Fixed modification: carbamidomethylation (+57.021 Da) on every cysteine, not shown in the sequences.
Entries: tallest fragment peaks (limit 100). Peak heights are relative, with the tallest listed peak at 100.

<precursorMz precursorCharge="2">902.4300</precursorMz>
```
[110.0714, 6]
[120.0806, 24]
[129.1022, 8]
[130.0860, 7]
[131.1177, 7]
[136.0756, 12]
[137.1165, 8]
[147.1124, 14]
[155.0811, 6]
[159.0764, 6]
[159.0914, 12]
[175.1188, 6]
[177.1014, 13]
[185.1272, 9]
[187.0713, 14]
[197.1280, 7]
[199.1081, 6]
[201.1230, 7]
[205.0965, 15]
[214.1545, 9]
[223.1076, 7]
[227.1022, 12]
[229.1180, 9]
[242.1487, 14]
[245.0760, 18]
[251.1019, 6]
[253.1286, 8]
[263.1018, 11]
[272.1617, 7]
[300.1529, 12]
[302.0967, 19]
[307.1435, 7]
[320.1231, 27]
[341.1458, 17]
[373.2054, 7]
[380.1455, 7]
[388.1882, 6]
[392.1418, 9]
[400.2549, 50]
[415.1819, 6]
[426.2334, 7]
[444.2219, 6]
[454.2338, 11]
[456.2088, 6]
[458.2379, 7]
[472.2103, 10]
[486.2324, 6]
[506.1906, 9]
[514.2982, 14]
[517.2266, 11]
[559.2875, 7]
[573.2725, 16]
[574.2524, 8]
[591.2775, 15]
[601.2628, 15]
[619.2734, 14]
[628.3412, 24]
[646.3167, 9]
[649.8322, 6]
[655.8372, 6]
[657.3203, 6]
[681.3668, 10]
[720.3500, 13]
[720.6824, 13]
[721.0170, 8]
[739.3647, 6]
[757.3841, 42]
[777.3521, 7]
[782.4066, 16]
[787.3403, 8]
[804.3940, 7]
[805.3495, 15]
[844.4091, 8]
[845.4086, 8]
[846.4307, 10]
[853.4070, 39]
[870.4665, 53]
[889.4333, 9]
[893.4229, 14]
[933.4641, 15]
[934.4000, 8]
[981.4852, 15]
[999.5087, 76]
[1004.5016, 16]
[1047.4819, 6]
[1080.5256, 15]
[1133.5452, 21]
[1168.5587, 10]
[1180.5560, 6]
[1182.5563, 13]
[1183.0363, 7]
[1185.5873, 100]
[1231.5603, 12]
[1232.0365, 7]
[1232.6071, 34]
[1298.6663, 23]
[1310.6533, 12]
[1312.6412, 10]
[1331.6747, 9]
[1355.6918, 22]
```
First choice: GFN[+0.9840]EGLWEIENNPGVK, probability 99%
Mods: deamidation on N3
Molecular formula: C81H118N20O27
Explained intensity: 55%
Taxon: Homo sapiens
What each peak is: 120.08 -> immonium F, 129.10 -> y1-H2O, 130.09 -> y1-NH3, 147.11 -> y1, 155.08 -> int PG, 159.08 -> int EG-CO, 159.09 -> immonium W, 177.10 -> a2, 187.07 -> int EG, 205.10 -> b2, 245.08 -> int N[+0.9840]E, 263.10 -> int FN[+0.9840], 300.15 -> int EGL, 302.10 -> int N[+0.9840]EG, 320.12 -> b3, 392.14 -> int FN[+0.9840]E, 400.25 -> y4, 415.18 -> int N[+0.9840]EGL, 486.23 -> int EGLW, 506.19 -> b5, 514.30 -> y5, 591.28 -> a6, 601.26 -> b6-H2O, 619.27 -> b6, 628.34 -> y6, 649.83 -> y11++, 739.36 -> y7-H2O, 757.38 -> y7, 777.35 -> a7, 787.34 -> b7-H2O, 805.35 -> b7, 870.47 -> y8, 893.42 -> parent-H2O++, 934.40 -> b8, 999.51 -> y9, 1047.48 -> b9, 1168.56 -> y10-NH3, 1185.59 -> y10, 1298.67 -> y11, 1355.69 -> y12

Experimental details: Biological source: Homo sapiens. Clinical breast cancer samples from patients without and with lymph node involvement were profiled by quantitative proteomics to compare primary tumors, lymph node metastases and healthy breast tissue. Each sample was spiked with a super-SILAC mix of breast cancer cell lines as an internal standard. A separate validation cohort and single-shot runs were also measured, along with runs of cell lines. Enzyme: trypsin. Fragmentation type: HCD.